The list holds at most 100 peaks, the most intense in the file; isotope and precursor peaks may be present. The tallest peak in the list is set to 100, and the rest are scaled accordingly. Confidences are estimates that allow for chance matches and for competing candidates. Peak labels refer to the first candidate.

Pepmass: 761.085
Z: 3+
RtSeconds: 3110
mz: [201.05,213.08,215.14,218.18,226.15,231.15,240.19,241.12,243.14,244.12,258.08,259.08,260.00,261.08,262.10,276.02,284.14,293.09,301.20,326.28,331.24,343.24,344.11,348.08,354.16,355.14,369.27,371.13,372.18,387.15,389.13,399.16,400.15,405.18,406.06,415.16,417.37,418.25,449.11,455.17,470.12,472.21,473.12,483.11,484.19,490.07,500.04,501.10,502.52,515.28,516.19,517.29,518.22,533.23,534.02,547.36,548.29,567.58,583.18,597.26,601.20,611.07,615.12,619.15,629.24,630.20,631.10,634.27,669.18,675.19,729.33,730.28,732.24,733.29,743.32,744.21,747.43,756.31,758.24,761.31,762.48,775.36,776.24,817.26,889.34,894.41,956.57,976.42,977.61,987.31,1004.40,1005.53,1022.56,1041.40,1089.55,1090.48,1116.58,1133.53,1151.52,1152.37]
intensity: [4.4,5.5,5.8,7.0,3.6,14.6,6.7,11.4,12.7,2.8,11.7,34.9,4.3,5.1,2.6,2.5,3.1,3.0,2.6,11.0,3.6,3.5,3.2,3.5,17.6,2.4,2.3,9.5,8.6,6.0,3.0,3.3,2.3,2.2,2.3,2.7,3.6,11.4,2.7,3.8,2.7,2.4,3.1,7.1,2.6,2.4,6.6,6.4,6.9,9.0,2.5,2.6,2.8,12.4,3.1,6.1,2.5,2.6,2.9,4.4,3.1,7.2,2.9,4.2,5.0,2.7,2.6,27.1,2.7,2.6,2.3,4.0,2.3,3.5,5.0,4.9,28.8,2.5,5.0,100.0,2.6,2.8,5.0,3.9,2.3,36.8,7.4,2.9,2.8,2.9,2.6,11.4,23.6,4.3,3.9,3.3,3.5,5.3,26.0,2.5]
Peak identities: 261.08 (y2 +NK); 348.08 (y3 +S); 449.11 (y4 +T); 619.15 (y6 +GI); 976.42 (y9 +DEI); 1089.55 (y10 +L); 1041.40 (y20(2+)); 201.05 (b2 +SL); 258.08 (b3 +G); 371.13 (b4 +L); 472.21 (b5 +T); 756.31 (b8 +GKV); 956.57 (b10 +AE); 547.36 (b11(2+) +H); 597.26 (b12(2+) +V); 775.36 (b15(2+) +LDE); 243.14 (y2-H2O); 601.20 (y6-H2O); 1090.48 (y10 iso1)
Peptide call: SLGLTGKVAEHVLDEIGITSNK
Confidence: 90%
Calculated monoisotopic mass: 2280.2325 Da
Share of listed intensity explained: 13%
From protein: Serine hydroxymethyltransferase (glyA, P39148)
Protein positions: 319-340
Species: Bacillus subtilis
Precursor neutral mass: 2280.233 Da

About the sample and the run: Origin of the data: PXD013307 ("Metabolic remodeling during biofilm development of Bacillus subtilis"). Taxon: Bacillus subtilis subsp. subtilis NCIB 3610 = ATCC 6051 = DSM 10. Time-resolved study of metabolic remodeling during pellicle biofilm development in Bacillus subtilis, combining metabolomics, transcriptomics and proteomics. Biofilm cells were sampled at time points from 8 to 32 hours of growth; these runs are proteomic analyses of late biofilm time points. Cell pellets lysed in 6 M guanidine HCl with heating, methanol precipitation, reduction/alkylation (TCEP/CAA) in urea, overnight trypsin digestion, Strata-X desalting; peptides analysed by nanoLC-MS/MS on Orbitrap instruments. Conditions of this sample: strain: NCIB 3610; material: pellicle biofilm cells; time: 28 h. For digestion, trypsin was used. Fragmentation mode: HCD. Low-resolution MS/MS; allow 0.5 m/z on fragment masses.